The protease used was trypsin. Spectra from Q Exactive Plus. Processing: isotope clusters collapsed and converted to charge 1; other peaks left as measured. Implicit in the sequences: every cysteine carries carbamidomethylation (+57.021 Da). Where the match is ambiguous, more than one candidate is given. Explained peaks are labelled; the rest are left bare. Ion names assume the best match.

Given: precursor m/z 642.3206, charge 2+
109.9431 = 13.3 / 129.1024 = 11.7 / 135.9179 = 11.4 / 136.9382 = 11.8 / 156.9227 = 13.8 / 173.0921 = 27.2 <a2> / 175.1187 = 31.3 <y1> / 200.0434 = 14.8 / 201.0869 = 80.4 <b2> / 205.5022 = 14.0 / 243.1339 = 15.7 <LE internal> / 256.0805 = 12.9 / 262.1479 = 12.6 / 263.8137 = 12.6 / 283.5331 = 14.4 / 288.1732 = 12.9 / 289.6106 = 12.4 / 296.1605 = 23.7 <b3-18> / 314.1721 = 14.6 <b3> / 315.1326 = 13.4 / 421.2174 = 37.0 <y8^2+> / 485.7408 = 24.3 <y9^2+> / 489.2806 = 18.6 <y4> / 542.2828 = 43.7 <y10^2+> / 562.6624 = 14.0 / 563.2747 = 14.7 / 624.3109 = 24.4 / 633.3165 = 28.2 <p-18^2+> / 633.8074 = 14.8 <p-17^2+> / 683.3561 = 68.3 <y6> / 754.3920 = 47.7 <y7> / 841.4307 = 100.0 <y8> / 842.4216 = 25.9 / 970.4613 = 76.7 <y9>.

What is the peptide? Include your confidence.
EALESAGHTNVR
Confidence: 0.99
Not ruled out: n/a

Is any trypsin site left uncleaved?
The peptide contains none.